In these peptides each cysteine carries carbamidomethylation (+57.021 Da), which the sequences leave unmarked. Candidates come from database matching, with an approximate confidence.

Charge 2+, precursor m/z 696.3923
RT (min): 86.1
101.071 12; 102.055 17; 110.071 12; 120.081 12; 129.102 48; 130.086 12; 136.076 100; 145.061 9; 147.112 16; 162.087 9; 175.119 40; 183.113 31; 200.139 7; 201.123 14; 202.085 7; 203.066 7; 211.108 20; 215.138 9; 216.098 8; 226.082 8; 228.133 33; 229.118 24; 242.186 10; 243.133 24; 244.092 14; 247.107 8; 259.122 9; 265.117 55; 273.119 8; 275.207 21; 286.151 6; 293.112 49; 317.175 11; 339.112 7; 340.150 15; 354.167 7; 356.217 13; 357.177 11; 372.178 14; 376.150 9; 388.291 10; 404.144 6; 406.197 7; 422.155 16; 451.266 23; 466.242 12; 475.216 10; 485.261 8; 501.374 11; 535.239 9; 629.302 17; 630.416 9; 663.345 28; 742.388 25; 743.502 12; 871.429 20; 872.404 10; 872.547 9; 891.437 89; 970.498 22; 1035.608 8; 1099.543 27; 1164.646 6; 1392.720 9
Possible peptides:
#1 LNEYEIELLKK | 99%
Modifications: none | Formula: C64H106N14O20 | Monoisotopic mass: 1390.7708 Da | Error: -0.5 ppm | Bond coverage: 9 of 10 | Protein match: Malate dehydrogenase (G4VBJ0) | Organism: Schistosoma mansoni | Neutral mass: 1390.770 Da
Assigned peaks: 147.11 -> y1 | 275.21 -> y2 | 388.29 -> y3 | 501.37 -> y4 | 630.42 -> y5 | 743.50 -> y6 | 872.55 -> y7 | 1035.61 -> y8 | 1164.65 -> y9 | 228.13 -> b2 | 357.18 -> b3 | 129.10 -> y1-H2O | 130.09 -> y1-NH3 | 211.11 -> b2-NH3 | 340.15 -> b3-NH3 | 200.14 -> a2 | 354.17 -> int. EIE-H2O | 356.22 -> int. IEL | 372.18 -> int. EIE | 404.14 -> int. EYE-H2O | 406.20 -> int. YEI | 422.16 -> int. EYE | 485.26 -> int. EIEL | 535.24 -> int. EYEI | 102.06 -> E immonium | 136.08 -> Y immonium

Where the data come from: The specimen is from Schistosoma mansoni. The sample: material: male head; time: adult, 45 days after mouse infection; sex: male. Protein digestion was performed with trypsin.